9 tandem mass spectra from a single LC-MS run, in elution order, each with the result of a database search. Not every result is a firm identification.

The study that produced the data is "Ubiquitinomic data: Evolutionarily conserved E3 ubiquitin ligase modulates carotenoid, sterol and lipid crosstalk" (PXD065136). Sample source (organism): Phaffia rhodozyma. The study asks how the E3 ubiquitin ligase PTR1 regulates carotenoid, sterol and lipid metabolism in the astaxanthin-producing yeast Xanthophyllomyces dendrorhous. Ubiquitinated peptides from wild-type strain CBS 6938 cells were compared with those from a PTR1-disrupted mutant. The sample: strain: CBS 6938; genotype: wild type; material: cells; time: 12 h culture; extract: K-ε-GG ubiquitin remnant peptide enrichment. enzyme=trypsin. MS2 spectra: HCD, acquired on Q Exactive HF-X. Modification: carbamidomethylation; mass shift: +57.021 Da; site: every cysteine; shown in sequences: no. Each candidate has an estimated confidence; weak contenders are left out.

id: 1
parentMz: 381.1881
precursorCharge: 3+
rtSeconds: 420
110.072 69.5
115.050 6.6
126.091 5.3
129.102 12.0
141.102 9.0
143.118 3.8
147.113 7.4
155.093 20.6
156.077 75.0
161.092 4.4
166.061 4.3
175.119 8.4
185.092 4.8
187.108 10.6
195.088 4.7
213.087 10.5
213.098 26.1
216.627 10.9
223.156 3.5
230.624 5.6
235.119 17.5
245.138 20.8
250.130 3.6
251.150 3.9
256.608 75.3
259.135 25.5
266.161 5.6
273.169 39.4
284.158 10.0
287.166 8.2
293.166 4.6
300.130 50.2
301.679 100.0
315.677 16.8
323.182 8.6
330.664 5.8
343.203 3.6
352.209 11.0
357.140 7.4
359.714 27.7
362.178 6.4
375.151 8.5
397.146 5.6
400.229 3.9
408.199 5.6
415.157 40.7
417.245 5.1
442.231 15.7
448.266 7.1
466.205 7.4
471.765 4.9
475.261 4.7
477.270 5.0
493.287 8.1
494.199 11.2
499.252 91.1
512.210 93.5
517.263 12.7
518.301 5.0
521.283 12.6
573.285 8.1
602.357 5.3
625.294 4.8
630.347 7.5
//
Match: unassigned
Precursor neutral mass: 1140.542 Da

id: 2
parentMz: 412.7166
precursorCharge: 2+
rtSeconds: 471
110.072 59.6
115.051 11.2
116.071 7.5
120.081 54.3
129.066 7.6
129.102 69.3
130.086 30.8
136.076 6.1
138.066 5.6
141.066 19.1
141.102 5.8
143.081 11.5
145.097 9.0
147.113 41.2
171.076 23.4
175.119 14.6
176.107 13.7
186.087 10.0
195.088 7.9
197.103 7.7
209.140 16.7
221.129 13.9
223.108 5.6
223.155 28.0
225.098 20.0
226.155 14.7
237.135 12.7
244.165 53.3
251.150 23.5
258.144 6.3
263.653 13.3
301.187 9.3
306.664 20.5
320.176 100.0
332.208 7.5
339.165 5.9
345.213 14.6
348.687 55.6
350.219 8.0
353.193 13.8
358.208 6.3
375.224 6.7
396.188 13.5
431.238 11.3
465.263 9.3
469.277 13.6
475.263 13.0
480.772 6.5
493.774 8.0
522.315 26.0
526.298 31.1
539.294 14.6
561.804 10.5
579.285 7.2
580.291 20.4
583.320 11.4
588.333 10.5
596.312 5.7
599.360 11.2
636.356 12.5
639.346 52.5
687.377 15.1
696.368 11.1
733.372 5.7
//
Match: no confident match
Precursor neutral mass: 823.419 Da

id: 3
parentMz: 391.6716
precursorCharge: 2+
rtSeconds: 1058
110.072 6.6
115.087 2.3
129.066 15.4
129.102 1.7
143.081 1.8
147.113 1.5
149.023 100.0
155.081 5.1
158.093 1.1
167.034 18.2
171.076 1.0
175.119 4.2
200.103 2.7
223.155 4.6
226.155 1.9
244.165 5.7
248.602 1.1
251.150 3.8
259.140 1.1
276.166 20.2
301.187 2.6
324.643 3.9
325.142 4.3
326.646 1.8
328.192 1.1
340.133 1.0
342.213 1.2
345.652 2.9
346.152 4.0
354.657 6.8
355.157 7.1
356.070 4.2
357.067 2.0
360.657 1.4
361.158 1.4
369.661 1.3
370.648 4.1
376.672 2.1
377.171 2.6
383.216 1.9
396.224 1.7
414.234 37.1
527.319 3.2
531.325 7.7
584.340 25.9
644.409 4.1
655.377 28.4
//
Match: none found
Precursor neutral mass: 781.329 Da

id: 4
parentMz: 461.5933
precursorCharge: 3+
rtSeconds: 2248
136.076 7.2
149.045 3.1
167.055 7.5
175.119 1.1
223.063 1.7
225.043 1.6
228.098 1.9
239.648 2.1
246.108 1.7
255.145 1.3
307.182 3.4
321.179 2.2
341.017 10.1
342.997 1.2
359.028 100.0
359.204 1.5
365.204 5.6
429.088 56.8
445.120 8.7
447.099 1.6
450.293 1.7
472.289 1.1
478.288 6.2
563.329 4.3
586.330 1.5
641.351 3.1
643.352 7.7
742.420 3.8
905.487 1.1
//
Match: TRTIPK(gg)HYPR (confidence 65%)
Precursor neutral mass: 1381.758 Da
Peak assignments:
* 136.076 = Imm-Y
* 175.119 = y1
* 255.145 = y2-NH3
* 359.204 = b3
* 472.289 = b4
* 641.351 = y9^2+

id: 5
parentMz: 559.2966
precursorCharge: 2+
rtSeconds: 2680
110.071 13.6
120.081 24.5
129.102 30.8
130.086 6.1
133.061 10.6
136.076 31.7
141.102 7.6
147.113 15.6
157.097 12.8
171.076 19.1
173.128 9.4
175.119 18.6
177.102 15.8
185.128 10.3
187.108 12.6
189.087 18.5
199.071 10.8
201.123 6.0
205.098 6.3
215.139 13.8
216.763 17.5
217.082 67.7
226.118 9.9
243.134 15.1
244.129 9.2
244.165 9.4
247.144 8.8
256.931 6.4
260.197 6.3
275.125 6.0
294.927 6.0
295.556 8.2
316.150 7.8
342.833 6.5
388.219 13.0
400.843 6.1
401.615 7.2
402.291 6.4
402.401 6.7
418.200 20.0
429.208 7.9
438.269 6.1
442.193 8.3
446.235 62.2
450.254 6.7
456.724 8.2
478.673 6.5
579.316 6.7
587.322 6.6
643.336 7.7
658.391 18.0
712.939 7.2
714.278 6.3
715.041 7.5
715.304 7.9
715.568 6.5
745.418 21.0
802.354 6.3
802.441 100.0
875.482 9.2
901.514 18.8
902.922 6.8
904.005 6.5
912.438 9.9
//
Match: TDVGSVLPSSR (confidence 98%)
Elemental formula: C46H80N14O18
Matched intensity: 48%
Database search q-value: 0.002
Protein's organism: Phaffia rhodozyma
Precursor neutral mass: 1116.579 Da
Peak assignments:
* 129.102 = internal-VG-CO
* 157.097 = internal-VG
* 175.119 = y1
* 187.108 = internal-SV
* 189.087 = a2
* 199.071 = b2-H2O
* 217.082 = b2
* 226.118 = internal-VGS-H2O
* 244.129 = internal-VGS
* 316.150 = b3
* 429.208 = y4-NH3
* 442.193 = b5-H2O
* 446.235 = y4
* 658.391 = y6
* 745.418 = y7
* 802.441 = y8
* 901.514 = y9

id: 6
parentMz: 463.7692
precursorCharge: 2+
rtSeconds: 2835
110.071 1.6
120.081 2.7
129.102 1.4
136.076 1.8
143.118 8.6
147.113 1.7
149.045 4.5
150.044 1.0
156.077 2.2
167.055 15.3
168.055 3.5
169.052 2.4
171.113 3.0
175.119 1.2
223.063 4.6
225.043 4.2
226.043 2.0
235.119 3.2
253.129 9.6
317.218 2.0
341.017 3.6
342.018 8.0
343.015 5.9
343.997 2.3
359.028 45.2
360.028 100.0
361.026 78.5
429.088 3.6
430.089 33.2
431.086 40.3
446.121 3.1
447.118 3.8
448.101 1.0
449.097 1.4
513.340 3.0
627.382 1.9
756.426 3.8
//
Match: GLENPVGIK (confidence 85%)
Elemental formula: C41H71N11O13
Matched intensity: 6%
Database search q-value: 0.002
Protein's organism: Phaffia rhodozyma
Precursor neutral mass: 925.524 Da
Peak assignments:
* 129.102 = y1-H2O
* 143.118 = a2
* 147.113 = y1
* 171.113 = b2
* 317.218 = y3
* 513.340 = y5
* 627.382 = y6
* 756.426 = y7

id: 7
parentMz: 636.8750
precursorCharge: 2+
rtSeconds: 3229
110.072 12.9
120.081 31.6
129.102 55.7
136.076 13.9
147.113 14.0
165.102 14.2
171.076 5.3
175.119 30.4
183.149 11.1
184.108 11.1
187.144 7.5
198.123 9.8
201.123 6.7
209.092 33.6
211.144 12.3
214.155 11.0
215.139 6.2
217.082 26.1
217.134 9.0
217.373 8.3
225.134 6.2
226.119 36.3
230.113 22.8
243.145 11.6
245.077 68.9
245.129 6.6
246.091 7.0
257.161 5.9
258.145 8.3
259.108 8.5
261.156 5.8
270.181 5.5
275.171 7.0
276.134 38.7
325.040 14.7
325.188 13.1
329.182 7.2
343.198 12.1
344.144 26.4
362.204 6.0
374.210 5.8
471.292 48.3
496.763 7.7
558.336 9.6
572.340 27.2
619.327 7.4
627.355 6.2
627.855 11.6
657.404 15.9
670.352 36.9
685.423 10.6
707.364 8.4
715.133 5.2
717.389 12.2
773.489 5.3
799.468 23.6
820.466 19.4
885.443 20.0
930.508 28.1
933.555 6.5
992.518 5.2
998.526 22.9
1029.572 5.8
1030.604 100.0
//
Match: unidentified
Precursor neutral mass: 1271.735 Da

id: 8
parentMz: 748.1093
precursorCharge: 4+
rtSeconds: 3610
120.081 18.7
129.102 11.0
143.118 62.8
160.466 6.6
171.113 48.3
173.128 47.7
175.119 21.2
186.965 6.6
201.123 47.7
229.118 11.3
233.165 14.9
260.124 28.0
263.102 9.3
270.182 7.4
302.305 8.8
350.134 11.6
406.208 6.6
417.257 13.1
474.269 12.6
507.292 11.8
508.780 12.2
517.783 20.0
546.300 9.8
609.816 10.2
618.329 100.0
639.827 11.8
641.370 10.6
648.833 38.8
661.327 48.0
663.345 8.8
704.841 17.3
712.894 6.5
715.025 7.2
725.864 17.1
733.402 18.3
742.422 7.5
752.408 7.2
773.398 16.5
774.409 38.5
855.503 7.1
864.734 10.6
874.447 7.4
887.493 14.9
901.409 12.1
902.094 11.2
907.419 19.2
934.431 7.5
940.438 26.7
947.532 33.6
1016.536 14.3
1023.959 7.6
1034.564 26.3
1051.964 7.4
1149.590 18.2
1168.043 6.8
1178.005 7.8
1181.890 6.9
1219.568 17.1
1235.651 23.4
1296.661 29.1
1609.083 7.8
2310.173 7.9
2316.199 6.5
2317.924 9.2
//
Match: AVVEEQGEEGKKDGEQEMELLDEK(gg)R (confidence 90%)
Elemental formula: C122H201N35O50S
Matched intensity: 29%
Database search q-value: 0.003
Precursor neutral mass: 2988.408 Da
Peak assignments:
* 143.118 = a2
* 171.113 = b2
* 175.119 = y1
* 270.182 = b3
* 417.257 = y2
* 546.300 = y3
* 661.327 = y4
* 774.409 = y5
* 887.493 = y6
* 907.419 = y22^3+
* 940.438 = y23^3+
* 1016.536 = y7
* 1051.964 = b19^2+

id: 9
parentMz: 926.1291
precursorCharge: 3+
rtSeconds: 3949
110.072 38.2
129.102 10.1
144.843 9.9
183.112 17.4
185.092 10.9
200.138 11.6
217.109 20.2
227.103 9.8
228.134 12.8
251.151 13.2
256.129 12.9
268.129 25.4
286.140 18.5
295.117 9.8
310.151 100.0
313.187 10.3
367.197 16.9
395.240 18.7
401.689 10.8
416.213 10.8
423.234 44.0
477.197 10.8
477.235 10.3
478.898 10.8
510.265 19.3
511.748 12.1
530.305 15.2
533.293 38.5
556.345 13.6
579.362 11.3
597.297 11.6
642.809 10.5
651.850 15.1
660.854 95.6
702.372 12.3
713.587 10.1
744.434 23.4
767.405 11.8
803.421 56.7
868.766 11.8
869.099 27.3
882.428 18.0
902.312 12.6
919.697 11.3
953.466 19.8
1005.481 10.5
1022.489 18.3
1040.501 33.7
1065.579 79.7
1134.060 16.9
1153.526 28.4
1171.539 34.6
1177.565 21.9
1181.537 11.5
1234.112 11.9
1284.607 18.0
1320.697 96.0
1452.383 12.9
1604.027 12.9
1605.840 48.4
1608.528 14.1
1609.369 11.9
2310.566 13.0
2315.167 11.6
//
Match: no confident match
Precursor neutral mass: 2775.365 Da